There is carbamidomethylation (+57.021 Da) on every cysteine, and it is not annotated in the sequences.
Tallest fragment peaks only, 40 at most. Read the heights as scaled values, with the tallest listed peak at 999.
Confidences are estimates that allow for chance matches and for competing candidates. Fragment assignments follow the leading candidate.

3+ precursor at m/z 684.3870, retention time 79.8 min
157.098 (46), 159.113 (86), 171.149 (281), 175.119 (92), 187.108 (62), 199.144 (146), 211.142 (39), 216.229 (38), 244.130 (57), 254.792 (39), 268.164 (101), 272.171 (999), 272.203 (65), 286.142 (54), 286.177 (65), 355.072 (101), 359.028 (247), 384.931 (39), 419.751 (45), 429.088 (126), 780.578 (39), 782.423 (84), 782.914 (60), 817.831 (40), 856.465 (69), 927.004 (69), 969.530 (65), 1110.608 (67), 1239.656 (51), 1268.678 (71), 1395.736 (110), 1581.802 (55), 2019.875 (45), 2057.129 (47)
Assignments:
157.098 VG internal
159.113 VS-CO internal
171.149 a2
175.119 y1
187.108 VS internal
199.144 b2
244.130 KD internal
268.164 b3-H2O
272.171 y2
286.142 GVE internal
286.177 b3
856.465 y7
927.004 y17^2
969.530 b10
Suggested sequence: VVSVGVELGEILQNVKDPR, 0.90
Modified residues: none | Calculated mass: 2050.1423 Da | Error: -1.5 ppm | Intensity explained: 61% | Bond coverage: 6 of 18 | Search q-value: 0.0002 | Protein match: Alanine--tRNA ligase (ALA1, A0A1L9UII1) | Protein positions: 754-772 | Organism: Aspergillus brasiliensis | Observed mass: 2050.139 Da

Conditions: Sample source (organism): Aspergillus brasiliensis CBS 101740. Recorded for this sample: strain: CBS 101740; material: conidia; treatment: pulsed light; dose: 1.24 J/cm2. Digested with trypsin. Tandem mass spectra were obtained on Q Exactive HF.